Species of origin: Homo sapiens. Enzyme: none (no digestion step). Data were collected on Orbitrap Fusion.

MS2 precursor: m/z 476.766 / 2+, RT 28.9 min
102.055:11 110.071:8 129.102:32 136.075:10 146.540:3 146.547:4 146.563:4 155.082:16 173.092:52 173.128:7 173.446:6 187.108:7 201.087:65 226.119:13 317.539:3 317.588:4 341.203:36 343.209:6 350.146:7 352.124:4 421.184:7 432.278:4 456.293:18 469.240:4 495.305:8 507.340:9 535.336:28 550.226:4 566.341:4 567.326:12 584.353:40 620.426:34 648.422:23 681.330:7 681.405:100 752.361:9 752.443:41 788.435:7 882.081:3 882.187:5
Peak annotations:
- immonium E, 102.055
- a2, 173.092
- y2, 187.108
- b2, 201.087
- internal PQ, 226.119
- y6(2+), 341.203
- y3, 343.209
- y4, 456.293
- internal PQLR, 495.305
- y5-17, 567.326
- y5, 584.353
- y6, 681.405
- y7, 752.443
Rank 1: AEAPQLRPA
Reliability: confident
Modifications: none; Molecular formula: C41H69N13O13; Theoretical neutral mass: 951.5138 Da; Explained intensity: 62%; Backbone bonds with an ion: 6 of 8; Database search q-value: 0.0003; From protein: KN motif and ankyrin repeat domain-containing protein 2 (KANK2, Q63ZY3); Residues: 542-550; Taxon: Homo sapiens; Stretches of unproven order: A1-E2, P8-A9